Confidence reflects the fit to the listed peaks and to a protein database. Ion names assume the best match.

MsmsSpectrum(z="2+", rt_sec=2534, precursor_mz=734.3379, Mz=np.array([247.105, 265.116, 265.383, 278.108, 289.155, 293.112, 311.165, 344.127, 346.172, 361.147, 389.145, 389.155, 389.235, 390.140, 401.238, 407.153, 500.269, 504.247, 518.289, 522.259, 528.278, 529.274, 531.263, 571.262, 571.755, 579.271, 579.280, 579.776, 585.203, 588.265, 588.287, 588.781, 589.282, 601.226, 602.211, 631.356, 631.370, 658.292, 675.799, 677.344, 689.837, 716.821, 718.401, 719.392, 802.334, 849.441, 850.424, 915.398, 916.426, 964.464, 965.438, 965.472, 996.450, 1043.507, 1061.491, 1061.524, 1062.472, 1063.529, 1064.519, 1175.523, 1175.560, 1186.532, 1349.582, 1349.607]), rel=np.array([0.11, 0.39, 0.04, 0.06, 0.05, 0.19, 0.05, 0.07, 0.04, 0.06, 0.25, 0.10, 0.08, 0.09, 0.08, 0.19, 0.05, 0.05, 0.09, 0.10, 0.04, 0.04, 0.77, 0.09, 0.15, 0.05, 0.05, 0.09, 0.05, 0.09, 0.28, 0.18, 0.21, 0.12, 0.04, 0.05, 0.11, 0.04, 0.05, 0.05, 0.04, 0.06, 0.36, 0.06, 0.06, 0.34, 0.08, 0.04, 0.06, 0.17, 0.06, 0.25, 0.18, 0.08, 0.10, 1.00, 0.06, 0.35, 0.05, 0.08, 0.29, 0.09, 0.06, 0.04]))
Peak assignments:
- a2, 265.12
- b2, 293.11
- internal-PDM, 344.13
- b3-H2O, 389.15
- y3, 389.24
- b3, 407.15
- y4-H2O, 500.27
- y4, 518.29
- y9-H2O^2+, 522.26
- y9^2+, 531.26
- y10-H2O^2+, 579.28
- y10-NH3^2+, 579.78
- y10^2+, 588.29
- b5-H2O, 601.23
- b5-NH3, 602.21
- y5, 631.37
- y6, 718.40
- y7, 849.44
- y8, 964.46
- y9-H2O, 1043.51
- y9, 1061.52
- y10, 1175.56
Peptide matches:
1. EYNPDMSLEELK (prob. 99%)
Modifications: none
Molecular formula: C63H98N14O24S
Monoisotopic mass: 1466.6599 Da
Precursor mass error: +0.9 ppm
Cleavages seen: 8 of 11
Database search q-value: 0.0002
Stretches of unproven order: E1-Y2, E10-K12

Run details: The material is from Candidatus Lokiarchaeum ossiferum. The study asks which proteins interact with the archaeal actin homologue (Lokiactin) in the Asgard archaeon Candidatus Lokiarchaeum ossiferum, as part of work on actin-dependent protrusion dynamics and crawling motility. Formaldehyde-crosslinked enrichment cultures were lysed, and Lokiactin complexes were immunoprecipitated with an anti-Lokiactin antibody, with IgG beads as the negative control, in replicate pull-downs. Experimental condition: material: formaldehyde-crosslinked cell lysate; treatment: IgG beads (control); extract: immunoprecipitation, on-bead digest. Cleavage enzyme: trypsin. The mass spectrometer used for acquisition was timsTOF HT.